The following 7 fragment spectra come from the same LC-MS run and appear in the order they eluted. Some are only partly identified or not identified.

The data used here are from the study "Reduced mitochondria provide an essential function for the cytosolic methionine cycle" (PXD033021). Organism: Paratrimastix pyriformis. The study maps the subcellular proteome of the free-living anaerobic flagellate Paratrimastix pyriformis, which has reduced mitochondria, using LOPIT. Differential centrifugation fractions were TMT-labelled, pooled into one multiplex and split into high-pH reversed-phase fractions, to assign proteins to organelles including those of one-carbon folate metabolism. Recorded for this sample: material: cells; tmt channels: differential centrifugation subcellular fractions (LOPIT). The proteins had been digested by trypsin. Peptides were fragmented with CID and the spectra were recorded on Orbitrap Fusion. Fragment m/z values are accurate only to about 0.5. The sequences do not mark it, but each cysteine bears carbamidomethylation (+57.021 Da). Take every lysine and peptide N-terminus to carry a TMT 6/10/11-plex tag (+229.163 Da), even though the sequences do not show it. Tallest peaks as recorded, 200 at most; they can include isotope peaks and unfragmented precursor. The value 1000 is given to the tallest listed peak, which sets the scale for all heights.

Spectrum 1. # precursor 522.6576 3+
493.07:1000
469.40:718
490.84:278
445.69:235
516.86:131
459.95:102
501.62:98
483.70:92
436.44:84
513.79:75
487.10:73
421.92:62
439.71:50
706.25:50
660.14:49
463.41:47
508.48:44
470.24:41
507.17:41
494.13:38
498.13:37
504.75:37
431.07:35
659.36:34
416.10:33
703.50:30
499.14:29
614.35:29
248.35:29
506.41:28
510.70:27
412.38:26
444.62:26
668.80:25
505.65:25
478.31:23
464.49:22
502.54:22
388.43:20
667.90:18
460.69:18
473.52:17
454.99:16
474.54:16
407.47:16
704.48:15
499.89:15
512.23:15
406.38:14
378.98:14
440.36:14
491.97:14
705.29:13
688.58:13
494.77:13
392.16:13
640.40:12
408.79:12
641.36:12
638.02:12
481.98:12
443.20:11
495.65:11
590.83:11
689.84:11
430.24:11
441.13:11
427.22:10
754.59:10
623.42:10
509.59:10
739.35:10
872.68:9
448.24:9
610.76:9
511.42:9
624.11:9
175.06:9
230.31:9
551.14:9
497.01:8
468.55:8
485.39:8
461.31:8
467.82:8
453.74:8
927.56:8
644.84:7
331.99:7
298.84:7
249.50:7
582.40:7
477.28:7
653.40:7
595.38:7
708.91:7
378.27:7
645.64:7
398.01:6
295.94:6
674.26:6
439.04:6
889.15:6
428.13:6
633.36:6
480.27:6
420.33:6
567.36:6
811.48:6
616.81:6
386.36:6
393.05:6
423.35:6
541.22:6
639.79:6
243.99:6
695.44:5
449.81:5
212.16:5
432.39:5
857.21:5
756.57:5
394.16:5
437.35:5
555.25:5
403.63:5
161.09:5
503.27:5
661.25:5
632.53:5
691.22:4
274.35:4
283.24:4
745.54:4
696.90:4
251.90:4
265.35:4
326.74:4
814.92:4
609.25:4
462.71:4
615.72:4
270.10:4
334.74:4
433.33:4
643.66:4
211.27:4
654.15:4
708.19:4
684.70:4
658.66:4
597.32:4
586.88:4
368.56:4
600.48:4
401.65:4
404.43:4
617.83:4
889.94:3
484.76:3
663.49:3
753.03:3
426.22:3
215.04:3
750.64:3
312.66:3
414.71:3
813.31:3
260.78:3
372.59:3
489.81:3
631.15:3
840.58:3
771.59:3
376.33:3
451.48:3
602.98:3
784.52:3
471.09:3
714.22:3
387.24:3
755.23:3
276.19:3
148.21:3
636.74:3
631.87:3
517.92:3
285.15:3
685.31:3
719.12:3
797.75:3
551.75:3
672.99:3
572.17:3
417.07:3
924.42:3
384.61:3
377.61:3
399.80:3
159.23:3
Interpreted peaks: no assignments
Peptide: not identified

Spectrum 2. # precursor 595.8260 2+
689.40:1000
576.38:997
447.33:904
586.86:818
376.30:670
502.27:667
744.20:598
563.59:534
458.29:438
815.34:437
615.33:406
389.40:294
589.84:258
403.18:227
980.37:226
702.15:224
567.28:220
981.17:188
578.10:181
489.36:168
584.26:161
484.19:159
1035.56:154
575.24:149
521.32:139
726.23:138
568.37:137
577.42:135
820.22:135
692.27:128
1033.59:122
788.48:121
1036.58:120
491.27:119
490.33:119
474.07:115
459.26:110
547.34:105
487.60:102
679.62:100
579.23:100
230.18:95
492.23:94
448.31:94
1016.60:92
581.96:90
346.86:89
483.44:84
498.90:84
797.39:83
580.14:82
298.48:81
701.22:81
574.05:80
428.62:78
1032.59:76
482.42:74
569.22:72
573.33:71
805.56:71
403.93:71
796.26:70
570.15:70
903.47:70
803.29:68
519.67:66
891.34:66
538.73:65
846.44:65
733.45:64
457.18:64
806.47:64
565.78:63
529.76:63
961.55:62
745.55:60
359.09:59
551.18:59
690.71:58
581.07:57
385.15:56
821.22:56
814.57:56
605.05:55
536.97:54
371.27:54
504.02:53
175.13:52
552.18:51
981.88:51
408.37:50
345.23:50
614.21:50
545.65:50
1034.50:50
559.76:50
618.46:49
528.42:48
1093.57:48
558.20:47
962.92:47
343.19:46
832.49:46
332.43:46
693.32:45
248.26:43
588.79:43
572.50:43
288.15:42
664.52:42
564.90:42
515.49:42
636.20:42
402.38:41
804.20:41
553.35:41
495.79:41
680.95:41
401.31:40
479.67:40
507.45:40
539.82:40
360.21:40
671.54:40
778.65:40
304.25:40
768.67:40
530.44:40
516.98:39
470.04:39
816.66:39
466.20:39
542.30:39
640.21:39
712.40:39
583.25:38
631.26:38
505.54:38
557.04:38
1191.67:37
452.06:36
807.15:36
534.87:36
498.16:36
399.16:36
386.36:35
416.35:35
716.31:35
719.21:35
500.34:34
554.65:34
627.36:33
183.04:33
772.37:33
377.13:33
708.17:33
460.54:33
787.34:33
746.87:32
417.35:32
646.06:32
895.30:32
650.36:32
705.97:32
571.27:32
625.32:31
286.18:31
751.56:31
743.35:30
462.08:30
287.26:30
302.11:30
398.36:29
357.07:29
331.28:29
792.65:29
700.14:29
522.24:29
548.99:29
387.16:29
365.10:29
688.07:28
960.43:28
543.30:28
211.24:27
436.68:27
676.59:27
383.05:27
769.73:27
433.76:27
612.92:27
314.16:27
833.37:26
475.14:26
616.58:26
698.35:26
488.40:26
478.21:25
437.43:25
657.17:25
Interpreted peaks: no assignments
Peptide: no confident match

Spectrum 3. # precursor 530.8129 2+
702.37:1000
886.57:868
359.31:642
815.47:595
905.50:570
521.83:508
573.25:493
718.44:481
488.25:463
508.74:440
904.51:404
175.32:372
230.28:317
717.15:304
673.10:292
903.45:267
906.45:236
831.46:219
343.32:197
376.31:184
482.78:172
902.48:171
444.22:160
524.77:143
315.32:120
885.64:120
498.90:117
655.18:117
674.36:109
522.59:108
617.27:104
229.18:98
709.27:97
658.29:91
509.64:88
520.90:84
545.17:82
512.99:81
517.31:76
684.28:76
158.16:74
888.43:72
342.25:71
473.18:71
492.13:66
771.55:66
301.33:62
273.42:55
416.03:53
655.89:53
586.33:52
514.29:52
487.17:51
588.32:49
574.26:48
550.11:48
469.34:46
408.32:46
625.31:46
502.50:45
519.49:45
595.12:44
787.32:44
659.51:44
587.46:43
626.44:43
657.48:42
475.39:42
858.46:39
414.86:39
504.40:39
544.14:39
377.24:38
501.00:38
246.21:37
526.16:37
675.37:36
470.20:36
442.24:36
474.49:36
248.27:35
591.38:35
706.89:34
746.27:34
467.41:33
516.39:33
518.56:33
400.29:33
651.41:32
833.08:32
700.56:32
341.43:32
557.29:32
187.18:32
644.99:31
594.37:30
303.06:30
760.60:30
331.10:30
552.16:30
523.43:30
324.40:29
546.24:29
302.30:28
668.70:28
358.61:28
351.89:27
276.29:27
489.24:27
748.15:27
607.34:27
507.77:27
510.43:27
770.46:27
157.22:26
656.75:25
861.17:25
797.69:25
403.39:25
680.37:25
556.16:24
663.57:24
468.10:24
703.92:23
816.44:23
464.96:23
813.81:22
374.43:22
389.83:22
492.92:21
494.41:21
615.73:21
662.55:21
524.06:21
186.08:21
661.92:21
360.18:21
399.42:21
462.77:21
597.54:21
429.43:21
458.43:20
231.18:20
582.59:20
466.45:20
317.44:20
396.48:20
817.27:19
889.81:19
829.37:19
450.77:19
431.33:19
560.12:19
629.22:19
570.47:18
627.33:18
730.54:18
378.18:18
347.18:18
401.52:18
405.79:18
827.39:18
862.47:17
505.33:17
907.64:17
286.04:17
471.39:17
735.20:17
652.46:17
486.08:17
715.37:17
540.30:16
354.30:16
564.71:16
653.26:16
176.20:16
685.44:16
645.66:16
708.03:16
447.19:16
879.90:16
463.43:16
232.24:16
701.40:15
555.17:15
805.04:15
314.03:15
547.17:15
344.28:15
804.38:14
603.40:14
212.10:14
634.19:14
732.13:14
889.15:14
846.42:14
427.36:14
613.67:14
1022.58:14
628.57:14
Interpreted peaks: 175.32 [y1], 246.21 [y2], 359.31 [y3], 488.25 [y4], 617.27 [y5], 718.44 [y6], 343.32 [b1], 444.22 [b2], 573.25 [b3], 702.37 [b4], 815.47 [b5], 886.57 [b6], 158.16 [y1-NH3], 229.18 [y2-NH3], 342.25 [y3-NH3], 315.32 [a1], 521.83 [parent-H2O²⁺], 360.18 [y3 iso1], 489.24 [y4 iso1], 574.26 [b3 iso1], 816.44 [b5 iso1]
Peptide: LTEELAR 95%
Backbone bonds with an ion: 6 of 6
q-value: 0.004
Protein match: Eukaryotic translation initiation factor 3 subunit E (PAPYR_4895, A0ABQ8UM88)
Species: Paratrimastix pyriformis

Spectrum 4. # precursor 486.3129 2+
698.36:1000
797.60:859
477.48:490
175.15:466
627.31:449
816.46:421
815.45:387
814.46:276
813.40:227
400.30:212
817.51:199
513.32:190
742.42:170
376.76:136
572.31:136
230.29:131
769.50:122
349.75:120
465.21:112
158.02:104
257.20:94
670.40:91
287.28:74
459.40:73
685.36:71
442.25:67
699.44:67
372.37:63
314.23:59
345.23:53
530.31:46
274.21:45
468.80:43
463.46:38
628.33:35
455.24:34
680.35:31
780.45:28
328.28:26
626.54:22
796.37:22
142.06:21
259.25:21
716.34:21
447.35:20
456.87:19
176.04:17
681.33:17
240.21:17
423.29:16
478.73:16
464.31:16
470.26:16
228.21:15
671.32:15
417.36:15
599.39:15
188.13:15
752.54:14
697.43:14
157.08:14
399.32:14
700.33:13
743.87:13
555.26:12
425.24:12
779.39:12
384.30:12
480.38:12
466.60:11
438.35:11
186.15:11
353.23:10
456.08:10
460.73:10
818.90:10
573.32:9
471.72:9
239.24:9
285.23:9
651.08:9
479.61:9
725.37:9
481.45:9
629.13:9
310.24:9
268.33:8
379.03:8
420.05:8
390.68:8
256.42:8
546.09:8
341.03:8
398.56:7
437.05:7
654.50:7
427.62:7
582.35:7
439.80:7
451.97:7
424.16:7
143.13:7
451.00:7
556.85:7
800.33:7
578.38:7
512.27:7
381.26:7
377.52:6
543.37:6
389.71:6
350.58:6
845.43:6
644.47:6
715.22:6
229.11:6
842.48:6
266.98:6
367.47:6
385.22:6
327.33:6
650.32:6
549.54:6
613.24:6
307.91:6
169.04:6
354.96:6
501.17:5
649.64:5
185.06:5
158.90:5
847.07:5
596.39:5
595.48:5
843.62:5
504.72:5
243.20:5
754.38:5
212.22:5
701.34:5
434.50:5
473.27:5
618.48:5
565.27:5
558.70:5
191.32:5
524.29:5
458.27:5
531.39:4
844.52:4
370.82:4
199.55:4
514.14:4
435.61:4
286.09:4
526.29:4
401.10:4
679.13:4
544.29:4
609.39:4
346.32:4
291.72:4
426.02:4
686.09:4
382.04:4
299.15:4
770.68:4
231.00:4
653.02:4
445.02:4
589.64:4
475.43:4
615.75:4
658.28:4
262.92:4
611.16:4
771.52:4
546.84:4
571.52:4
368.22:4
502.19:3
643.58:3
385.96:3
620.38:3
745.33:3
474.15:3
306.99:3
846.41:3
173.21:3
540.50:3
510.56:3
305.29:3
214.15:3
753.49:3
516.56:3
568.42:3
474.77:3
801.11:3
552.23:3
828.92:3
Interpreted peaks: 175.15 [y1], 274.21 [y2], 345.23 [y3], 459.40 [y4], 230.29 [y4²⁺], 572.31 [y5], 685.36 [y6], 287.28 [b1], 400.30 [b2], 513.32 [b3], 627.31 [b4], 698.36 [b5], 797.60 [b6], 158.02 [y1-NH3], 257.20 [y2-NH3], 328.28 [y3-NH3], 442.25 [y4-NH3], 680.35 [b5-H2O], 780.45 [b6-NH3], 259.25 [a1], 372.37 [a2], 670.40 [a5], 769.50 [a6], 477.48 [parent-H2O²⁺], 514.14 [b3 iso1], 573.32 [y5 iso1], 628.33 [b4 iso1], 681.33 [b5-H2O iso1], 699.44 [b5 iso1]
Peptide: GLLNAVR 95%
Backbone bonds with an ion: 6 of 6
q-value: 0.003
Protein match: Clathrin heavy chain (PAPYR_10260, A0ABQ8U846)
Species: Paratrimastix pyriformis

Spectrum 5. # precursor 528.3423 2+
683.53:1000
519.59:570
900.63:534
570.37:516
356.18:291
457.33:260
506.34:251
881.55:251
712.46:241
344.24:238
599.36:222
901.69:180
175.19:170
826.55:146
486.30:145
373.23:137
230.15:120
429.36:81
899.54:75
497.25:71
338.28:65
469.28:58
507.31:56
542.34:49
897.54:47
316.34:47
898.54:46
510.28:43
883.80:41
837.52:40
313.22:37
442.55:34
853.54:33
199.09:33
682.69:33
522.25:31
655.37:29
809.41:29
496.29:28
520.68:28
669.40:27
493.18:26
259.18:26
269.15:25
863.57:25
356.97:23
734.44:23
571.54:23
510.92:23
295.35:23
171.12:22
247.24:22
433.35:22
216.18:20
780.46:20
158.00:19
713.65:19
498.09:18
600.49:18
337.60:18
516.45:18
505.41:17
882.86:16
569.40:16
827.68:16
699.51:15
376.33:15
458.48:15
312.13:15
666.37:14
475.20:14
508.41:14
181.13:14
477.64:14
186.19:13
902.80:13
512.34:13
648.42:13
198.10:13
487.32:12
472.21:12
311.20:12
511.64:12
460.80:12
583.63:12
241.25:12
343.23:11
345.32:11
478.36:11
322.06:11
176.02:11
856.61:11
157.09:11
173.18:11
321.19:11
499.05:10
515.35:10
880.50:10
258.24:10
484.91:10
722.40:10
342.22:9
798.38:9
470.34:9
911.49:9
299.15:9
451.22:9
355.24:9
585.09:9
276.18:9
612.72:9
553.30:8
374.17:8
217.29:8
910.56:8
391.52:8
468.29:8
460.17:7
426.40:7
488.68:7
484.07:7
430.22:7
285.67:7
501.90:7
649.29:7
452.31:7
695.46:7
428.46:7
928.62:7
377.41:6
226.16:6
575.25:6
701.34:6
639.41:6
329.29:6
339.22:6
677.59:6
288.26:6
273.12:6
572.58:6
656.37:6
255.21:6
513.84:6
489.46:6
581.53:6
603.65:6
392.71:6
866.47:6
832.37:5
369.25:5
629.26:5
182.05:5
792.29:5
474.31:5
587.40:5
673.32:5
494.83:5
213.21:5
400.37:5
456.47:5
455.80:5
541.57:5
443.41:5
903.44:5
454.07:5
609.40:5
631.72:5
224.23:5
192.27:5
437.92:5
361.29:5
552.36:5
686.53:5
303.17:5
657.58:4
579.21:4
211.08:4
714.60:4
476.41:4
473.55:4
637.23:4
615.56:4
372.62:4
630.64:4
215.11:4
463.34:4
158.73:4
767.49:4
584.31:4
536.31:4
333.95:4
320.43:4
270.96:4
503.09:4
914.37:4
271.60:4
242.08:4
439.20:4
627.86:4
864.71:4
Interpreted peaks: 175.19 [y1], 373.23 [y3], 486.30 [y4], 599.36 [y5], 457.33 [b2], 570.37 [b3], 683.53 [b4], 881.55 [b6], 259.18 [y2-NH3], 356.18 [y3-NH3], 469.28 [y4-NH3], 863.57 [b6-H2O], 429.36 [a2], 542.34 [a3], 853.54 [a6], 519.59 [parent-H2O²⁺], 374.17 [y3 iso1], 458.48 [b2 iso1], 470.34 [y4-NH3 iso1], 487.32 [y4 iso1], 571.54 [b3 iso1], 600.49 [y5 iso1], 864.71 [b6-H2O iso1]
Peptide: QVLLPTR 70%

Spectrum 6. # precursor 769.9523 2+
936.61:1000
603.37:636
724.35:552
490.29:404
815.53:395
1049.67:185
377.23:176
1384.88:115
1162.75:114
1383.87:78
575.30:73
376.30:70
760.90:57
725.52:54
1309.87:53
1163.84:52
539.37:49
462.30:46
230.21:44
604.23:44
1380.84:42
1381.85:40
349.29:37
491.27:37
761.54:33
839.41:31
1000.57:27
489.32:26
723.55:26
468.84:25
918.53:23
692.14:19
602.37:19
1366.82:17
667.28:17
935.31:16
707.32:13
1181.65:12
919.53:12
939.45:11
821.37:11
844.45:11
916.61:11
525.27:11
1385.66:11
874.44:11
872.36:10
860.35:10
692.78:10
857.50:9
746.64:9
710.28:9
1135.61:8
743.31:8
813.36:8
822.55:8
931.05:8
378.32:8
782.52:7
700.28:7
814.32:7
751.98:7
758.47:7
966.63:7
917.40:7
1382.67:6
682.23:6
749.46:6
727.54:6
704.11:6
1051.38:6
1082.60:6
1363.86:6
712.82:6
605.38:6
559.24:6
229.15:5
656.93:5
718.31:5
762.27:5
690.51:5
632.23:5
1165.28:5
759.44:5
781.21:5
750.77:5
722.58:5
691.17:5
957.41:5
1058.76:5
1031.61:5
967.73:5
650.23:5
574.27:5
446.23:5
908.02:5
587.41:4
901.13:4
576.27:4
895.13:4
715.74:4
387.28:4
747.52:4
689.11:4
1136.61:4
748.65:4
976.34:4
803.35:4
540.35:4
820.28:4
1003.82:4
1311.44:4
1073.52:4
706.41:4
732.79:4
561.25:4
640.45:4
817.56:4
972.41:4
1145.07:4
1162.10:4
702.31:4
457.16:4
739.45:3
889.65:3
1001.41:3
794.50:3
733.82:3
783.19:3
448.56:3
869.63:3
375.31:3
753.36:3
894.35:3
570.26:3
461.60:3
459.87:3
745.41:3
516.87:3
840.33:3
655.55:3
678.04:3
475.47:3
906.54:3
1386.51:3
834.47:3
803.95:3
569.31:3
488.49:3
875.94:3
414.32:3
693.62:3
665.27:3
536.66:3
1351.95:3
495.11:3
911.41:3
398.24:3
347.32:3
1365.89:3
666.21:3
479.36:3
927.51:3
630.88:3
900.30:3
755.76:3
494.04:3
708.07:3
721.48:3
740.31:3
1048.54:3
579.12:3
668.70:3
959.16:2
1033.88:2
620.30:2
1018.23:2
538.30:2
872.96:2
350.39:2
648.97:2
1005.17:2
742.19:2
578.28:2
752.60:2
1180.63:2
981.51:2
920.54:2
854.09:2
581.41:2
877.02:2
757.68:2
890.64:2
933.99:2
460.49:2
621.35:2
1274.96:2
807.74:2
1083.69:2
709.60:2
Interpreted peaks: no assignments
Peptide: not identified

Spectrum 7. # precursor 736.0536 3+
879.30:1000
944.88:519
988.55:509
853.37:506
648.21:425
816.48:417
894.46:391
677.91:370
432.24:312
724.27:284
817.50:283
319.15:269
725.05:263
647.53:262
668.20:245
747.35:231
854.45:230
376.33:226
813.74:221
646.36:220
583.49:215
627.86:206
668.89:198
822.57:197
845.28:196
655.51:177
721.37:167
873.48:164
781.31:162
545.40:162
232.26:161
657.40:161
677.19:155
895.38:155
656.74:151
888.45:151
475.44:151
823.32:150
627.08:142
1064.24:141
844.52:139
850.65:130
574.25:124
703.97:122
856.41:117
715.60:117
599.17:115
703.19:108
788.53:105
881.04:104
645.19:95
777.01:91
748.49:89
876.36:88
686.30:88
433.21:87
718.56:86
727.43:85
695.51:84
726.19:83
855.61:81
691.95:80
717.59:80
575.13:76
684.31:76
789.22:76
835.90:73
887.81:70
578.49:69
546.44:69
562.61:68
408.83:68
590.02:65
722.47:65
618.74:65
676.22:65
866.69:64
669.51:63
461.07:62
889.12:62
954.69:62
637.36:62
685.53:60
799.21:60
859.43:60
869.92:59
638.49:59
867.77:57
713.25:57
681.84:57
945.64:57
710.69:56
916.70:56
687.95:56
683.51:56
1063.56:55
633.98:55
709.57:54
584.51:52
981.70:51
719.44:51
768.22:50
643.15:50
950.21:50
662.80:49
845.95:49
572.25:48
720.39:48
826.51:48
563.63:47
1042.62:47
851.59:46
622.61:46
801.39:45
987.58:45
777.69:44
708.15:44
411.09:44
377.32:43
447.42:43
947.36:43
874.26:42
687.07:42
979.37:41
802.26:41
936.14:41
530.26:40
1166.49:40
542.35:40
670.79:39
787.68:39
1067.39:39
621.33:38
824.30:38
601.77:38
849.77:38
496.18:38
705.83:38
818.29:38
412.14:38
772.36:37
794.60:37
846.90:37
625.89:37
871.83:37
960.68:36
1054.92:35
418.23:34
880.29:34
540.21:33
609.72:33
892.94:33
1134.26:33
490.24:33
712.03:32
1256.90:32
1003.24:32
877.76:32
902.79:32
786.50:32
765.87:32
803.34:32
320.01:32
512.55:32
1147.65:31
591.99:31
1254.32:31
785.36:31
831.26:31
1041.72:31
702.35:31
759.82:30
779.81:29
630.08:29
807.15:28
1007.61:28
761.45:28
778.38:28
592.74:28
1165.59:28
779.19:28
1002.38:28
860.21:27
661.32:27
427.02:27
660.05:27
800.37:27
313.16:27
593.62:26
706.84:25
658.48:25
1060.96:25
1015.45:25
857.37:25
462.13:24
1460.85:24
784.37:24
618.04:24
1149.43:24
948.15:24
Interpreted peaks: 319.15 [y3], 432.24 [y4], 545.40 [y5], 646.36 [y6], 747.35 [y7], 894.46 [y8], 677.19 [y12²⁺], 637.36 [b3], 724.27 [b4], 853.37 [b5], 1165.59 [b8], 583.49 [b8²⁺], 781.31 [b11²⁺], 888.45 [b13²⁺], 944.88 [b14²⁺], 574.25 [b8-H2O²⁺], 721.37 [b10-H2O²⁺], 822.57 [b12-H2O²⁺], 433.21 [y4 iso1], 546.44 [y5 iso1], 748.49 [y7 iso1], 854.45 [b5 iso1], 895.38 [y8 iso1]
Peptide: YLMSEPNTFFTTLLSGR 99%
Backbone bonds with an ion: 10 of 16
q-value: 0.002